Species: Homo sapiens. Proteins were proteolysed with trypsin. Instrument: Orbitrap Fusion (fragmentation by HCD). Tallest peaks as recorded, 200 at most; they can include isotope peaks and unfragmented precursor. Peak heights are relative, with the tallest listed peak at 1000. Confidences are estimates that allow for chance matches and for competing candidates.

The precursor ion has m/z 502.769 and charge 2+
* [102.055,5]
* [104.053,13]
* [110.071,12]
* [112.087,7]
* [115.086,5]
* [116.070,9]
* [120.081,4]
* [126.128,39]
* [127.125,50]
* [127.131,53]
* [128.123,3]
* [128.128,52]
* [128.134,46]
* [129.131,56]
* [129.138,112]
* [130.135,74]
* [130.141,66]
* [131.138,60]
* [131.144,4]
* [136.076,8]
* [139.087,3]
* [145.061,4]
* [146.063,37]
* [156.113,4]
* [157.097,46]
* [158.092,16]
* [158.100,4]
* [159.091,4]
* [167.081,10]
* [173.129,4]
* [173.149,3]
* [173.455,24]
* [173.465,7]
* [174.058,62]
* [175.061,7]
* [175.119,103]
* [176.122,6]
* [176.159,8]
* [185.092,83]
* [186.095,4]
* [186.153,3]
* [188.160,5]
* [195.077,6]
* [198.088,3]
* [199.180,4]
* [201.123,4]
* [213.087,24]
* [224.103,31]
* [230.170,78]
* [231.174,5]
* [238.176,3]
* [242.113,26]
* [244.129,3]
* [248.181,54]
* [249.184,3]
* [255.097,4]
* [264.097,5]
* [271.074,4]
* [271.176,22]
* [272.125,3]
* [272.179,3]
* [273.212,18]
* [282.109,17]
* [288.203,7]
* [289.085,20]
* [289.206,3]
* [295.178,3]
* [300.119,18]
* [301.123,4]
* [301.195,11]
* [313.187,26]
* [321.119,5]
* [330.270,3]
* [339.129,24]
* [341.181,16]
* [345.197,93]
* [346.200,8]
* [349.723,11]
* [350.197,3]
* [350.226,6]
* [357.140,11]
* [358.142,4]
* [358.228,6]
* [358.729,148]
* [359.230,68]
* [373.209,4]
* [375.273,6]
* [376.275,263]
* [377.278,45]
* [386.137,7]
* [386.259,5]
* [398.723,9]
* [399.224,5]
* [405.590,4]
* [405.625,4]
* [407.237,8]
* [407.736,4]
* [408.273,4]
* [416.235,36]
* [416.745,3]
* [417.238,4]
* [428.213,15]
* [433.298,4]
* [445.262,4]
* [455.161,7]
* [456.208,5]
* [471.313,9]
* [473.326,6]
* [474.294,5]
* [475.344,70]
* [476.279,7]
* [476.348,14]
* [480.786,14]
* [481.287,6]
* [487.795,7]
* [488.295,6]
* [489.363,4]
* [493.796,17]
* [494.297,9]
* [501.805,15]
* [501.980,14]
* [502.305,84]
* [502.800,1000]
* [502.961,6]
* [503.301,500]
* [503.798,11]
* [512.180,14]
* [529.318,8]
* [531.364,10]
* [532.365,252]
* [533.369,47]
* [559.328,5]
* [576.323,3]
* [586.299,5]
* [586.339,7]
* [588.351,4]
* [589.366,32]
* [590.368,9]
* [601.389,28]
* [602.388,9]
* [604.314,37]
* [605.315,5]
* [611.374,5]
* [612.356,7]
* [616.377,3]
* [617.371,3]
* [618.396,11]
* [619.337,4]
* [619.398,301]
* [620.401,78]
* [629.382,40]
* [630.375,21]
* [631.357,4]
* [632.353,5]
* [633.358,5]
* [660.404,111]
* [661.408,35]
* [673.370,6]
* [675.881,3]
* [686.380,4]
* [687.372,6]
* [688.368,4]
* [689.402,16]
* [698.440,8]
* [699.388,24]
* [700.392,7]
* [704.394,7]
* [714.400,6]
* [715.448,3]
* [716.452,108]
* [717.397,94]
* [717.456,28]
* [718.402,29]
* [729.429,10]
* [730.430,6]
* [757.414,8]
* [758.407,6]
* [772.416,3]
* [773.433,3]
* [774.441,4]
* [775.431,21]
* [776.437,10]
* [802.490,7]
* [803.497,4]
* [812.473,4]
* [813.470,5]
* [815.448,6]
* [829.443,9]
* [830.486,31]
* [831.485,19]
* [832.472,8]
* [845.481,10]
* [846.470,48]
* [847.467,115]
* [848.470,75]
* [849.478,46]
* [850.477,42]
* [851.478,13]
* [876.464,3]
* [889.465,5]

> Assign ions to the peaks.
376.275,y1 +K[+229.1629]
475.344,y2 +V
532.365,y3 +G
619.398,y4 +S
716.452,y5 +P
358.729,y5++
174.058,b1 +[+42.0106]-M
289.085,b2 +D
386.137,b3 +P
601.389,y4-H2O
301.195,y4-H2O++
698.440,y5-H2O
349.723,y5-H2O++
813.470,y6-H2O
407.237,y6-H2O++
271.074,b2-H2O
455.161,b4-H2O
512.180,b5-H2O
146.063,a1
145.061,int. SG
157.097,int. GV
167.081,int. PS-H2O
185.092,int. PS
213.087,int. DP
224.103,int. PSG-H2O
242.113,int. PSG
244.129,int. SGV
282.109,int. DPS-H2O
300.119,int. DPS
341.181,int. PSGV
357.140,int. DPSG
104.053,Imm-M
230.170,cleaved tag
126.128,tag reporter
127.125,tag reporter
127.131,tag reporter
128.123,tag reporter
128.128,tag reporter
128.134,tag reporter
129.131,tag reporter
129.138,tag reporter
130.135,tag reporter
130.141,tag reporter
131.138,tag reporter
131.144,tag reporter
158.100,int. GV isotope
175.061,b1 isotope
186.095,int. PS isotope
231.174,cleaved tag isotope
301.123,int. DPS isotope
350.226,y5-H2O++ isotope
358.142,int. DPSG isotope
359.230,y5++ isotope
377.278,y1 isotope
407.736,y6-H2O++ isotope
476.348,y2 isotope
533.369,y3 isotope
602.388,y4-H2O isotope
620.401,y4 isotope
717.456,y5 isotope

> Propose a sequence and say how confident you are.
[+42.0106]-MDPSGVK[+229.1629]
Certainty: very high

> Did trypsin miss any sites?
Count: 0.

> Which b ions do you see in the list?
b1, b2 and b3.

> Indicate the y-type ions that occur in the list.
y1, y2, y3, y4 and y5.

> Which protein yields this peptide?
Spectrin alpha chain, non-erythrocytic 1 (SPTAN1, Q13813), residues 1 to 7.